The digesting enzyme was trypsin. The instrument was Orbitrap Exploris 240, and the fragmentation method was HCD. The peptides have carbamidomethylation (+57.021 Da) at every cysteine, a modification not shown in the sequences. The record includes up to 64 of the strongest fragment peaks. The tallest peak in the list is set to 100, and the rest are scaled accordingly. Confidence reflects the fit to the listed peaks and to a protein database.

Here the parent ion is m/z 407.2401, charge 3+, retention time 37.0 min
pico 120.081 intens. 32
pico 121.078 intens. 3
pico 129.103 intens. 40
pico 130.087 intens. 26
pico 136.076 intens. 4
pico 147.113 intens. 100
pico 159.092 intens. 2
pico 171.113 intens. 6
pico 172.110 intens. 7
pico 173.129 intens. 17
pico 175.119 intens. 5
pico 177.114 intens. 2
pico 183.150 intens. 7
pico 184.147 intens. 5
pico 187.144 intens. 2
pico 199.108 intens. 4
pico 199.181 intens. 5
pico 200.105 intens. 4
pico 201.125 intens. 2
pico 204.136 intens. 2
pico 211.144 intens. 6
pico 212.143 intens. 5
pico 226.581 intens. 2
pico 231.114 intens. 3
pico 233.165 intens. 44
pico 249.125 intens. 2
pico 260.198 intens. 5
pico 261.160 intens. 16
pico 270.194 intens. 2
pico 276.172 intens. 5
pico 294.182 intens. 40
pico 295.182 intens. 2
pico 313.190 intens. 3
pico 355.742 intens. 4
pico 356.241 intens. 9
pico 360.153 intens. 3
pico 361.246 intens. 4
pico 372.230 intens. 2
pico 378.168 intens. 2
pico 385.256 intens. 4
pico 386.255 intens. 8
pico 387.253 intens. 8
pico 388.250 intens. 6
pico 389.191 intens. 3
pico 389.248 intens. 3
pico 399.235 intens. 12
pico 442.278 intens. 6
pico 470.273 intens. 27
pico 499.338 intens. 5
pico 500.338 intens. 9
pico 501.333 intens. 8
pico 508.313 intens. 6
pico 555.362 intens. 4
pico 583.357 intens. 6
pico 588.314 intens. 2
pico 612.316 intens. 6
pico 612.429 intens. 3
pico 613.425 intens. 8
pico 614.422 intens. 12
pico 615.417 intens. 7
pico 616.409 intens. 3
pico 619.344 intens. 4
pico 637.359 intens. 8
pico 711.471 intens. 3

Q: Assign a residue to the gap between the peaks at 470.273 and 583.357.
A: The gap is 113.084, which matches leucine or isoleucine (L/I), residue mass 113.084.

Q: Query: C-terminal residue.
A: Lysine (K)

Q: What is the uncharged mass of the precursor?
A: 1218.698 Da, the result of (m/z minus 1.00728) times 3.

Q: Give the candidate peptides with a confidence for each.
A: RIEAIEFTIK, 99%

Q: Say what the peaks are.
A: 147.113 [y1], 129.103 [y1-H2O], 120.081 [immonium F], 470.273 [b4], 130.087 [y1-NH3], 399.235 [b3], 637.359 [y5], 442.278 [a4], 583.357 [b5], 508.313 [y4], 260.198 [y2], 619.344 [y5-H2O], 555.362 [a5], 361.246 [y3], 378.168 [int. EFT], 270.194 [b2]

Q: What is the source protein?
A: Pyruvate, phosphate dikinase regulatory protein 2 (RP2, Q9MAC9), residues 214 to 223 (shared; other genes: 6).

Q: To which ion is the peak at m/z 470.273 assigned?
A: What appears at m/z 470.273 is b4, namely the first 4 residues (RIEA), charge 1+.